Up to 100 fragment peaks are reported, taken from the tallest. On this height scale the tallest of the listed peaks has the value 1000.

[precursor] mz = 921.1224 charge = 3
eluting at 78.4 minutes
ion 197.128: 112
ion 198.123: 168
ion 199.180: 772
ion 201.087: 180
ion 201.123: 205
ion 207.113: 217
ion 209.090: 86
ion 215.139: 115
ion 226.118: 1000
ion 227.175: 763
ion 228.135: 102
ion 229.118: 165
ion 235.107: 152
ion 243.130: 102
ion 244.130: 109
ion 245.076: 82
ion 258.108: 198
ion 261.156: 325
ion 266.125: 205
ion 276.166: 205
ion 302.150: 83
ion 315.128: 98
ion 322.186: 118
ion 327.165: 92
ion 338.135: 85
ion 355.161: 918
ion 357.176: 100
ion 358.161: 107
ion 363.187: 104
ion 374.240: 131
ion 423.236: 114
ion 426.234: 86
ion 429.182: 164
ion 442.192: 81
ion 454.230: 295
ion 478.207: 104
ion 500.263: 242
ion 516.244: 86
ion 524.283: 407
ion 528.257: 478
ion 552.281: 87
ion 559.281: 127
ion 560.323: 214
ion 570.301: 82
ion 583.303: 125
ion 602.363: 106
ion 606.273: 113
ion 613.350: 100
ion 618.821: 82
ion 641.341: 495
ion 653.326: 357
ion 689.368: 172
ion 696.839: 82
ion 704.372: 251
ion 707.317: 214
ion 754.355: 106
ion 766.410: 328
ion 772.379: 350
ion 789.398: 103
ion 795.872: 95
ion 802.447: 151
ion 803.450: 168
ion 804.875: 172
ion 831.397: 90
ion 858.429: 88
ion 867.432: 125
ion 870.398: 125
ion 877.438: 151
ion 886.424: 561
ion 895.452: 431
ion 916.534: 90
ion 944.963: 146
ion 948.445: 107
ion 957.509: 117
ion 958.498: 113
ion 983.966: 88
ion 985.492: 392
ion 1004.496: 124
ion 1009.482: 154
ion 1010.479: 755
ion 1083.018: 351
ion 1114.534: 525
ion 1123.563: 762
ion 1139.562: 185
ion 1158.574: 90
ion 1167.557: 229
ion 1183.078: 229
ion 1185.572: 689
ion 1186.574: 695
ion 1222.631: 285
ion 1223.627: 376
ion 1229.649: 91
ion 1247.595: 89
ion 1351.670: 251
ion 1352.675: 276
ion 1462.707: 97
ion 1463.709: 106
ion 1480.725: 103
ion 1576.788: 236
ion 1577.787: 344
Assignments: 266.125 -> b2, 322.186 -> y2, 327.165 -> y5(2+), 355.161 -> internal-PQE, 357.176 -> internal-QEV, 358.161 -> internal-IDE, 423.236 -> y3, 454.230 -> internal-PQEV, 500.263 -> a4, 524.283 -> y4, 528.257 -> b4, 613.350 -> a5, 641.341 -> b5, 653.326 -> y5, 696.839 -> b12-H2O(2+), 766.410 -> y6, 772.379 -> b6, 858.429 -> a7, 867.432 -> b15-H2O(2+), 877.438 -> y7-H2O, 886.424 -> b7, 895.452 -> y7, 985.492 -> b8, 1010.479 -> y8, 1114.534 -> b9, 1123.563 -> y9, 1158.574 -> y20-NH3(2+), 1167.557 -> b10-H2O, 1185.572 -> b10, 1186.574 -> b10 M+1, 1222.631 -> y10, 1223.627 -> y10 M+1, 1351.670 -> y11, 1352.675 -> y11 M+1, 1462.707 -> y12-NH3, 1463.709 -> y12-NH3 M+1, 1576.788 -> y13, 1577.787 -> y13 M+1
Proposed peptide: [Carbamidomethyl]-AHYVLMNVEAPQEVIDELETTFR - 60%; else AH[Carbamidomethyl]YVLMNVEAPQEVIDELETTFR - 10%; else none of these - 30%
Same sequence; the site is what is uncertain.
Neutral mass: 2760.345 Da

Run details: The specimen is from Escherichia coli. Digested with trypsin. Mass spectrometer Q Exactive, fragmentation HCD.